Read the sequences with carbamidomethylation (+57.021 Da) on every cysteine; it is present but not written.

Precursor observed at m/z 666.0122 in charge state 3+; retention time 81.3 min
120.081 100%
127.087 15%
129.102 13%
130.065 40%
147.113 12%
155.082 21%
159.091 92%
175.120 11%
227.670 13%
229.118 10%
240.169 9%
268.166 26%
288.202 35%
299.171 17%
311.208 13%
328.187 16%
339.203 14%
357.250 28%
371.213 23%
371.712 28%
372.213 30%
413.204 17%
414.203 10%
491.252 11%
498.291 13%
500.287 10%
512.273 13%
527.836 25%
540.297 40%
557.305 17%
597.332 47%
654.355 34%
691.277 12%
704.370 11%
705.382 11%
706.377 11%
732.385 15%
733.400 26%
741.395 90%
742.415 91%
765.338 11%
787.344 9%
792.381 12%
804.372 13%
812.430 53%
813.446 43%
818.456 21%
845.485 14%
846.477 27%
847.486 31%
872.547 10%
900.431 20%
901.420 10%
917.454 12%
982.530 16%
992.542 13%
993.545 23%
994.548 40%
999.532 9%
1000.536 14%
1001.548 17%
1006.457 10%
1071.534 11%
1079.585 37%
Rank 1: WENNFLIPGLASGPPDLR - very strong, 99%
Modified residues: none | Molecular formula: C92H138N24O26 | Calculated mass: 1995.0214 Da | Precursor error: -3.3 ppm | Protein match: Rab3 GTPase-activating protein catalytic subunit (RAB3GAP1, Q15042) | Location: 492-509 | Measured neutral mass: 1995.015 Da | Order not shown by the fragments: W1-F5, P15-D16
Labelled peaks: 120.081 = immonium F, 127.087 = internal PG-CO, 155.082 = internal PG, 159.091 = immonium W, 175.120 = y1, 229.118 = internal DL, 268.166 = internal IPG, 288.202 = y2, 299.171 = y5^2+, 339.203 = internal PGLA, 500.287 = y4, 540.297 = y11^2+, 597.332 = y5, 654.355 = y6, 691.277 = b5, 741.395 = y7, 787.344 = b6-NH3, 804.372 = b6, 812.430 = y8, 900.431 = b7-NH3, 917.454 = b7, 982.530 = y10, 1071.534 = b9, 1079.585 = y11

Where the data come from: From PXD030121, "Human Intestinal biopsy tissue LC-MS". The sample comes from Homo sapiens. Sample conditions: material: colon biopsy tissue; clinical group: severe ulcerative colitis; treatment: none (no infliximab history). Peptides were produced with trypsin as the protease. Instrument and fragmentation method: Orbitrap Exploris 480, HCD.